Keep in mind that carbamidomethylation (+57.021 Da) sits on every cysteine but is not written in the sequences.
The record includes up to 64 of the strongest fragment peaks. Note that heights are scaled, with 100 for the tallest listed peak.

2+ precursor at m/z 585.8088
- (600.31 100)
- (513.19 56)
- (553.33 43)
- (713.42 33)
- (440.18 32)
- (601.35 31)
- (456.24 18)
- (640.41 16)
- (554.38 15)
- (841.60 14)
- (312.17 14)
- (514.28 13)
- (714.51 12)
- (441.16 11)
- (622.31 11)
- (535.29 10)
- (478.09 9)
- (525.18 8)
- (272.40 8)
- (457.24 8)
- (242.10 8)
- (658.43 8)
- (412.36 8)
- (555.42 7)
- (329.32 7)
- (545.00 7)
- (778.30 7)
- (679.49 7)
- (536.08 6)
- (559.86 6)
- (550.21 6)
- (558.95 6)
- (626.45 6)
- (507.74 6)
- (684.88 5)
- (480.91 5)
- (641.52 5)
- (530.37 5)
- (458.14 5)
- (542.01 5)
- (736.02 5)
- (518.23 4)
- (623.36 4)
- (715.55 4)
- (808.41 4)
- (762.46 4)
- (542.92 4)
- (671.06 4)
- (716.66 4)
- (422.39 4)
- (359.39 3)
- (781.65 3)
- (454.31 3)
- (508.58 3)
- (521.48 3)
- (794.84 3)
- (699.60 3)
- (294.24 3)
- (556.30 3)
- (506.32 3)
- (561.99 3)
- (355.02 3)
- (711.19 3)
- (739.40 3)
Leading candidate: ESLQISGPSPR - firm, 99%
Mods: none
Molecular formula: C49H83N15O18
Backbone bonds with an ion: 7 of 10
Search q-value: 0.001
Stretches of unproven order: E1-S2, P8-S9, P10-R11
Peak assignments: y2 at 272.40 | b3-H2O at 312.17 | b4-H2O at 440.18 | y4 at 456.24 | y9 2+ at 478.09 | y5 at 513.19 | y5 iso1 at 514.28 | b5-H2O at 553.33 | y6 at 600.31 | y6 iso1 at 601.35 | b6-H2O at 640.41 | b6-H2O iso1 at 641.52 | b6 at 658.43 | y7 at 713.42 | y7 iso1 at 714.51 | y8 at 841.60

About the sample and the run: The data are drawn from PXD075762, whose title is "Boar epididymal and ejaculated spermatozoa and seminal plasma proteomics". Biological source: Sus scrofa domesticus. Sample conditions: strain: Pietrain; material: epididymal spermatozoa; health: mature fertile; fraction: gel band 18; extract: SDS extraction, SDS-PAGE in-gel tryptic digest. Enzyme used for proteolysis: trypsin. Fragmentation was carried out by CID, with LTQ Orbitrap Velos as the instrument. MS2 resolution: low (0.5 m/z tolerance).